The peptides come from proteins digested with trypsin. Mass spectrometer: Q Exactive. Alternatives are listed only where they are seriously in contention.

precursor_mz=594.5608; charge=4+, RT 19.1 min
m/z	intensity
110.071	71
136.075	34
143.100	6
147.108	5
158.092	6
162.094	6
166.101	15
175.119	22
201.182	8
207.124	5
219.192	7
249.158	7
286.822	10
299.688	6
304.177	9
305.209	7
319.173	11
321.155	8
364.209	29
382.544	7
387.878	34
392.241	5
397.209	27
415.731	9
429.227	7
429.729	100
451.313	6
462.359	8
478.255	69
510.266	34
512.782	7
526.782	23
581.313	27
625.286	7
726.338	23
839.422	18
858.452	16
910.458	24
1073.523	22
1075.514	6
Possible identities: {"(itraq8)-RHEMPPHIYAITDTAYR": 0.99}
Modifications: an iTRAQ 8-plex tag on the N-terminus; Theoretical neutral mass: 2374.2159 Da; Precursor error: -0.8 ppm; Share of listed intensity explained: 75%; Neutral mass: 2374.214 Da; Residues the ladder does not order: R1-H2, T14-Y16
Fragment ions:
  110.07 imm(H)
  136.08 imm(Y)
  158.09 y1-17
  175.12 y1
  286.82 b4(3+)
  299.69 b2(2+)
  305.21 tag ion
  319.17 b5(3+)
  321.16 y2-17
  364.21 b3(2+)
  397.21 b7(3+)
  429.73 b4(2+)
  478.26 b5(2+)
  510.27 y4
  526.78 b6(2+)
  625.29 y5
  726.34 y6
  839.42 y7
  858.45 b4
  910.46 y8
  1073.52 y9